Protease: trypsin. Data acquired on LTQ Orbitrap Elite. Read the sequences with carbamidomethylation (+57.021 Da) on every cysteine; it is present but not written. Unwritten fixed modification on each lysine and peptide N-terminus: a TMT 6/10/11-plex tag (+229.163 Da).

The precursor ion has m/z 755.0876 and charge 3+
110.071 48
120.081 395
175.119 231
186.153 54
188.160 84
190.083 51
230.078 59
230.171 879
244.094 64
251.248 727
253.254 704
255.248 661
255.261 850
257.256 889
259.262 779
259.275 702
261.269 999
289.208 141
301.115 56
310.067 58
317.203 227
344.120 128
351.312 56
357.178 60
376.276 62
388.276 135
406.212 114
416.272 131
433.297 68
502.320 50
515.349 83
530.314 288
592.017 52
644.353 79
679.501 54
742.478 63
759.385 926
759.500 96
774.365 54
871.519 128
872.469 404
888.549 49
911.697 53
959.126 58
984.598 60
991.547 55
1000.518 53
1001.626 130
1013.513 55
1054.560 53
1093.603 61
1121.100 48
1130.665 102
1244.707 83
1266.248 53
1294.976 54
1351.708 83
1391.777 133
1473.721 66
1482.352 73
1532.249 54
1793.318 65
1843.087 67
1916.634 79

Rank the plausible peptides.
SVNNDLFNEIENLKR
Confidence: 99%

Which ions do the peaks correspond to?
120.081 is immonium F, 175.119 is y1, 230.171 is cleaved tag, 289.208 is a1, 317.203 is b1, 344.120 is internal NND, 357.178 is internal NEI, 388.276 is a2, 416.272 is b2, 502.320 is a3, 515.349 is y2-17, 530.314 is b3, 644.353 is b4, 742.478 is y4-17, 759.385 is b5, 759.500 is y4, 871.519 is y5-17, 872.469 is b6, 888.549 is y5, 984.598 is y6-17, 1001.626 is y6, 1130.665 is y7, 1244.707 is y8, 1391.777 is y9

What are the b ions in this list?
b1, b2, b3, b4, b5 and b6.